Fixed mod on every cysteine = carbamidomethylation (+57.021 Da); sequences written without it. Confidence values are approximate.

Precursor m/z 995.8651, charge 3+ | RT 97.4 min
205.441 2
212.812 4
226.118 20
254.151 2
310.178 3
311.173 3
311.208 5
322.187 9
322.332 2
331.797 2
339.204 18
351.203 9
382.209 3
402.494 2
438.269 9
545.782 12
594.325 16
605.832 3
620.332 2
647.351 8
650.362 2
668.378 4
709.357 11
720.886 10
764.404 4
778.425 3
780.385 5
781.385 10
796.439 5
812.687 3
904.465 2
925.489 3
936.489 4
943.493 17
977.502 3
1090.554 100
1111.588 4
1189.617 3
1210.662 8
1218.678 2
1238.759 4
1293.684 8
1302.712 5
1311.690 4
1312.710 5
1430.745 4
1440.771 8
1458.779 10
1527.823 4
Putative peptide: AGAGLGAGLGAFPAVTFPGALVPGGVADAAAAYK
Confidence in the match: 0.90
Mods: none; Elemental formula: C138H213N35O39; Monoisotopic mass: 2984.5760 Da; Precursor error: -0.8 ppm; Share of listed intensity explained: 77%; Bond coverage: 16 of 33; Taxon: Homo sapiens; Observed mass: 2984.573 Da; Order not fixed by the main ion series: A1-L9, G10-A11, P13-A14, G19-A20, P23-G24, G25-V26, Y33-K34
Fragment matches: 310.178: y2+ | 594.325: y6+ | 709.357: y7+ | 780.385: y8+ | 936.489: y10+ | 1090.554: y12+ | 545.782: y12++ | 1189.617: y13+ | 1302.712: y14+ | 1430.745: y16+ | 1527.823: y17+ | 764.404: y17++ | 668.378: b9+ | 796.439: b11+ | 943.493: b12+ | 1111.588: b14+ | 1210.662: b15+ | 1311.690: b16+ | 1458.779: b17+ | 650.362: b9-H2O+ | 778.425: b11-H2O+ | 925.489: b12-H2O+ | 1293.684: b16-H2O+ | 1440.771: b17-H2O+ | 226.118: int PGA | 254.151: int VPG | 311.173: int VPGG | 339.204: int PGAL | 382.209: int PGGVA | 438.269: int PGALV

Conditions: The sample is from Homo sapiens. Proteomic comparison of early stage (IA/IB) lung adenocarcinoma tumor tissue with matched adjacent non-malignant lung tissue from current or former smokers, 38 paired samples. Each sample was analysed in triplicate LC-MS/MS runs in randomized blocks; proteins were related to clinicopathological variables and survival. Sample details: material: lung tissue; clinical group: adjacent non-malignant lung tissue; method: nanoLC-MS/MS, Q Exactive Plus, data-dependent, label-free. How were the ions fragmented? By HCD.